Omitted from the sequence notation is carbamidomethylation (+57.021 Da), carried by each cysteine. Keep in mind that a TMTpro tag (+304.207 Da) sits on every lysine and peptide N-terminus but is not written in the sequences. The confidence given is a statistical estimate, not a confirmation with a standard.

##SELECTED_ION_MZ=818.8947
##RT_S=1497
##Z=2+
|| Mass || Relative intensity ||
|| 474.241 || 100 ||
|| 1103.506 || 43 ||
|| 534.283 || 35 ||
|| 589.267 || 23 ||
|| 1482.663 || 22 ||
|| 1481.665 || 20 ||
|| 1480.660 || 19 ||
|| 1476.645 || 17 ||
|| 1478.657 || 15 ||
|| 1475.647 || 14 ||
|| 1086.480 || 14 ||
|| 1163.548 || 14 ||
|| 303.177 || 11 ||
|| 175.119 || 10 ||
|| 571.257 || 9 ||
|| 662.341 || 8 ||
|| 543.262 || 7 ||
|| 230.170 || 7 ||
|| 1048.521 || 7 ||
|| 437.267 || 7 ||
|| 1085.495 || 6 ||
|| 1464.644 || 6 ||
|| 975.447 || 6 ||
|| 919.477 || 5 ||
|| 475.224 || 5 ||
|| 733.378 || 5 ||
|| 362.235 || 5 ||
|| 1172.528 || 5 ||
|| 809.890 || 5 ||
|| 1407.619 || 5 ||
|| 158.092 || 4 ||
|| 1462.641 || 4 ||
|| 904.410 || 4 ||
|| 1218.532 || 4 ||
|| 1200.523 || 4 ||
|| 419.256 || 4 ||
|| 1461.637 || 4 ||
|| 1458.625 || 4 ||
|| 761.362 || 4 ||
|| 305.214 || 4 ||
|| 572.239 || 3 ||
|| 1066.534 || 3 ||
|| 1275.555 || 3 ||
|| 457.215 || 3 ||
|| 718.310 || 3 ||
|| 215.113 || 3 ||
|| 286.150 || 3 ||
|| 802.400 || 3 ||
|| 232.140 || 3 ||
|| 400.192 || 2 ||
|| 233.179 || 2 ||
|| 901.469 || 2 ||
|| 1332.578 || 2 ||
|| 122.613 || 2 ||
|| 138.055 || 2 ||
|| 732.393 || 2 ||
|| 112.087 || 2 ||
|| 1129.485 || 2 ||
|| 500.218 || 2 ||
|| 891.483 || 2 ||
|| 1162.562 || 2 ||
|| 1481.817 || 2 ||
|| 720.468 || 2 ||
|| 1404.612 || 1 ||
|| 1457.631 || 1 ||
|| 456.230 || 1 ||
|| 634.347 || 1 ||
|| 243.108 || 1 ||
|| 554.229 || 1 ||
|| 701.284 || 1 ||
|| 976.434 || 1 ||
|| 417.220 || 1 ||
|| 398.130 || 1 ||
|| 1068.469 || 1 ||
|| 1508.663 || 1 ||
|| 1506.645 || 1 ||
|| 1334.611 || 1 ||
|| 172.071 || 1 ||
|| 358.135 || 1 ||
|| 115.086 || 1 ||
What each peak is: y1 +R at 175.12, y2 +G at 232.14, y3 +A at 303.18, y4 +N at 417.22, y5 +G at 474.24, y6 +N[Deamidated] at 589.27, y7 +E at 718.31, y9 +SV at 904.41, y10 +A at 975.45, y11 +Q at 1103.51, y12 +N[Deamidated] at 1218.53, y13 +G at 1275.56, b1 +G at 362.24, b2 +G at 419.26, b3 +N[Deamidated] at 534.28, b4 +Q at 662.34, b5 +A at 733.38, b7 +SV at 919.48, b8 +E at 1048.52, b9 +N[Deamidated] at 1163.55, b11 +GN at 1334.61, y1-NH3 at 158.09, y2-NH3 at 215.11, y3-NH3 at 286.15, y4-NH3 at 400.19, y5-NH3 at 457.22, y6-NH3 at 572.24, y7-NH3 at 701.28, y11-H2O at 1085.50, y11-NH3 at 1086.48, y12-H2O at 1200.52, b6-H2O at 802.40, b7-H2O at 901.47, a4 at 634.35, a7 at 891.48, p-H2O++ at 809.89, GN internal at 172.07, GNA internal at 243.11, N[Deamidated]GNA internal at 358.14, Imm-R-NH3 at 112.09, cleaved tag at 305.21
Leading candidate: GGN[Deamidated]QASVEN[Deamidated]GNAGR
Estimated probability: 99%
Other candidates: n/a
PTMs: deamidation on N3 and deamidation on N9
Chemical formula: C58[13C]7H106N20[15N]2O27
Calculated mass: 1635.7773 Da
Explained intensity: 63%
Bond coverage: 12 of 13

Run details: The sample was obtained from Homo sapiens. Protease for the digest: trypsin. Measured on Orbitrap Exploris 480 (HCD).